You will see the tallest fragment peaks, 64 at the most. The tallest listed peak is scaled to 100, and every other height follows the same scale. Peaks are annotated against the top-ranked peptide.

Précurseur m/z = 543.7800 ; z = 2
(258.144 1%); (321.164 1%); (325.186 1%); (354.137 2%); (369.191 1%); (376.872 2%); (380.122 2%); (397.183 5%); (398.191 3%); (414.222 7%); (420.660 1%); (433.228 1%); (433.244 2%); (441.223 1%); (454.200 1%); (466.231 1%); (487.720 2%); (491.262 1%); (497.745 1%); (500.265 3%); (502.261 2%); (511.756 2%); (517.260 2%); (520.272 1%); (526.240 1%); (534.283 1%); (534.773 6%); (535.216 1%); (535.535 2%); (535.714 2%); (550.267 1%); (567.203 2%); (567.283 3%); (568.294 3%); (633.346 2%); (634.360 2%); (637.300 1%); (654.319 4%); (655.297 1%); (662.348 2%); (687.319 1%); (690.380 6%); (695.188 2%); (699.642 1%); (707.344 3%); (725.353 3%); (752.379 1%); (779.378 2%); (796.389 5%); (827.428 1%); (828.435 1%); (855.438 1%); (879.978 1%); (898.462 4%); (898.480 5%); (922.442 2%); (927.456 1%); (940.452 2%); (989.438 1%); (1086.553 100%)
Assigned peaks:
| m/z | ion |
|---|---|
| 433.244 | y5 |
| 520.272 | y6 +S |
| 633.346 | y7 +I |
| 690.380 | y8 +G |
| 827.428 | y9 +H |
| 414.222 | y9(2+) |
| 898.480 | y10 +A |
| 500.265 | y11(2+) +T |
| 397.183 | b4 |
| 454.200 | b5 +G |
| 567.283 | b6 +I |
| 654.319 | b7 +S |
| 725.353 | b8 +A |
| 796.389 | b9 +A |
| 940.452 | b11 +SG |
| 502.261 | y6-18 |
| 441.223 | y10-17(2+) |
| 491.262 | y11-18(2+) |
| 707.344 | b8-18 |
| 922.442 | b11-18 |
| 369.191 | a4 |
| 534.773 | prec-18(2+) |
| 1086.553 | prec |
| 258.144 | int. GIS |
| 828.435 | y9 M+1 |
Proposed peptides:
1) STAHGISAASGK	99%
Calculated mass: 1085.5465 Da
Precursor mass error: -1.0 ppm
Share of listed intensity explained: 75%
Precursor neutral mass: 1085.545 Da
Stretches of unproven order: S10-G11

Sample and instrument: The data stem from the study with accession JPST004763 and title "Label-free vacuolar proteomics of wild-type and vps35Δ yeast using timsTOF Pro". The origin of the sample is Saccharomyces cerevisiae. Digested with trypsin. Instrument used: timsTOF Pro.